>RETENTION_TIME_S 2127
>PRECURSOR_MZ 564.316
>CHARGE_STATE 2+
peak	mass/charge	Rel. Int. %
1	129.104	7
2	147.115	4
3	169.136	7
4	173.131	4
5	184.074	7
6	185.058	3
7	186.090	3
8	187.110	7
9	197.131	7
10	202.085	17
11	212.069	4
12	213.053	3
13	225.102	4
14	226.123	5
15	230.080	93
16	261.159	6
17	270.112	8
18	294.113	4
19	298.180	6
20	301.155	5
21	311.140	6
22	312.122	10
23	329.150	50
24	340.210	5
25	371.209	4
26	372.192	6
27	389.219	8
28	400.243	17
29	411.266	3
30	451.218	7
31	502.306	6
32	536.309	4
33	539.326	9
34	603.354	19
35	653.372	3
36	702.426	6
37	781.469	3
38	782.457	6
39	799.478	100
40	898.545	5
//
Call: NDVPVTLQNK - 0.99
Formula: C48H82N14O17; Intensity explained: 87%; Cleavages seen: 8 of 9; Observed mass: 1126.617 Da
Assignments: {"799.478": "y(7)", "230.080": "b(2)", "329.150": "b(3)", "603.354": "y(5)", "400.243": "y(7)^2+", "202.085": "a(2)", "312.122": "b(3)-17", "539.326": "int. PVTLQ", "389.219": "y(3)", "169.136": "int. VP-28", "129.104": "y(1)-18", "197.131": "int. VP", "782.457": "y(7)-17", "702.426": "y(6)", "298.180": "int. PVT", "502.306": "y(4)", "261.159": "y(2)", "372.192": "y(3)-17", "311.140": "b(3)-18", "898.545": "y(8)", "301.155": "a(3)", "371.209": "y(3)-18", "147.115": "y(1)", "212.069": "b(2)-18", "653.372": "int. PVTLQN", "781.469": "y(7)-18", "213.053": "b(2)-17", "411.266": "int. PVTL"}

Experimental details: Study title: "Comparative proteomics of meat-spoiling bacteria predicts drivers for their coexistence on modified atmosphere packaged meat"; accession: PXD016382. Experimental condition: material: bacterial cells; medium: meat simulation medium; time: exponential growth phase. The proteins had been digested by trypsin. Mass spectrometer: Q Exactive HF-X. Fragmentation method: HCD.